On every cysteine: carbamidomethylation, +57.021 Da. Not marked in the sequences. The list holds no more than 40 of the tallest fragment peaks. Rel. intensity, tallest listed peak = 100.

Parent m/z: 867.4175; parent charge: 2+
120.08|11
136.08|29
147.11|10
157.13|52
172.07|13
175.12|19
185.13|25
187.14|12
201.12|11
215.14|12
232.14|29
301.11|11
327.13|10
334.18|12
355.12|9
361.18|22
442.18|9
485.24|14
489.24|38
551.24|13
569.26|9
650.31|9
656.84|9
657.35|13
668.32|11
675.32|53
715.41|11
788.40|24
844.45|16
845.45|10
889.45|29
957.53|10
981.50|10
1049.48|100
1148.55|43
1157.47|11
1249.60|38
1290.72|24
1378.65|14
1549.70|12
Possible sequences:
  AIGNETVCTLWQEGR, 90%
  ALGNETVCTLWQEGR, 5%
Formula: C73H116N22O25S; Precursor mass error: +0.1 ppm; Intensity explained: 72%
Assigned peaks (best match): 157.13 (a2); 172.07 (GN internal); 175.12 (y1); 185.13 (b2); 187.14 (TL-CO internal); 201.12 (TV internal); 215.14 (TL internal); 232.14 (y2); 301.11 (GNE internal); 361.18 (y3); 485.24 (b5); 489.24 (y4); 569.26 (b6-NH3); 668.32 (b7-NH3); 675.32 (y5); 788.40 (y6); 889.45 (y7); 1049.48 (y8); 1148.55 (y9); 1249.60 (y10); 1378.65 (y11); 1549.70 (y13)

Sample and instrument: The sample was taken from Homo sapiens. Recorded for this sample: material: colorectal tissue, microdissected cells (FFPE); clinical group: adenoma. Ion dissociation was performed by HCD.